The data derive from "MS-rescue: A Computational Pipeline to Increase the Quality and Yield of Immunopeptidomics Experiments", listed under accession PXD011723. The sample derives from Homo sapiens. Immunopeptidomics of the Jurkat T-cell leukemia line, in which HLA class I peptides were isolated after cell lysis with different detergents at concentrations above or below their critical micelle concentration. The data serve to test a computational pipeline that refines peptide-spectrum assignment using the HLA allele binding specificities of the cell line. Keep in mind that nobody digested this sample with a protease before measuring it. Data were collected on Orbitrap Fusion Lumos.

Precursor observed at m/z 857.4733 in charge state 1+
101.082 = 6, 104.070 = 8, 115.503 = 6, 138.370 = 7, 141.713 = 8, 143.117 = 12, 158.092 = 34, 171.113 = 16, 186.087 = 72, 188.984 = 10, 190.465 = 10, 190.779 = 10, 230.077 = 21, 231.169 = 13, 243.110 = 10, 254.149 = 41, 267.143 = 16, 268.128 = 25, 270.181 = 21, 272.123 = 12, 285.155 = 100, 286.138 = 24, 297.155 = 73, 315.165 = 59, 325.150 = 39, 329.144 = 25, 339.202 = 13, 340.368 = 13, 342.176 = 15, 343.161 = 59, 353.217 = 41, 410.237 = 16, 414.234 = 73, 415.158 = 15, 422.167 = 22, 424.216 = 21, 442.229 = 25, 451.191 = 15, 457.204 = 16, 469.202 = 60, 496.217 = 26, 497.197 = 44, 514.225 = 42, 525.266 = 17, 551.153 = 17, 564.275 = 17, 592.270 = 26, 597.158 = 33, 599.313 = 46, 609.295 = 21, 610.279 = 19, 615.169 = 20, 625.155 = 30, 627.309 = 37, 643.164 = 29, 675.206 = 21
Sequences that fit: {"NAVGDGIVL": "99%"}
Modified residues: none; Formula: C37H64N10O13; Mass error: +0.7 ppm; Species: Homo sapiens
Peak identities:
101.082 = 6 unassigned, 104.070 = 8 unassigned, 115.503 = 6 unassigned, 138.370 = 7 unassigned, 141.713 = 8 unassigned, 143.117 = 12 unassigned, 158.092 = 34 a2, 171.113 = 16 unassigned, 186.087 = 72 b2, 188.984 = 10 unassigned, 190.465 = 10 unassigned, 190.779 = 10 unassigned, 230.077 = 21 int(GDG), 231.169 = 13 y2, 243.110 = 10 unassigned, 254.149 = 41 unassigned, 267.143 = 16 unassigned, 268.128 = 25 unassigned, 270.181 = 21 int(GIV), 272.123 = 12 int(VGD), 285.155 = 100 b3, 286.138 = 24 int(DGI), 297.155 = 73 unassigned, 315.165 = 59 unassigned, 325.150 = 39 b4-NH3, 329.144 = 25 int(VGDG), 339.202 = 13 unassigned, 340.368 = 13 unassigned, 342.176 = 15 b4, 343.161 = 59 int(AVGD), 353.217 = 41 unassigned, 410.237 = 16 unassigned, 414.234 = 73 unassigned, 415.158 = 15 unassigned, 422.167 = 22 unassigned, 424.216 = 21 unassigned, 442.229 = 25 unassigned, 451.191 = 15 unassigned, 457.204 = 16 b5, 469.202 = 60 unassigned, 496.217 = 26 b6-H2O, 497.197 = 44 b6-NH3, 514.225 = 42 b6, 525.266 = 17 unassigned, 551.153 = 17 unassigned, 564.275 = 17 unassigned, 592.270 = 26 unassigned, 597.158 = 33 unassigned, 599.313 = 46 a7, 609.295 = 21 b7-H2O, 610.279 = 19 b7-NH3, 615.169 = 20 unassigned, 625.155 = 30 unassigned, 627.309 = 37 b7, 643.164 = 29 unassigned, 675.206 = 21 unassigned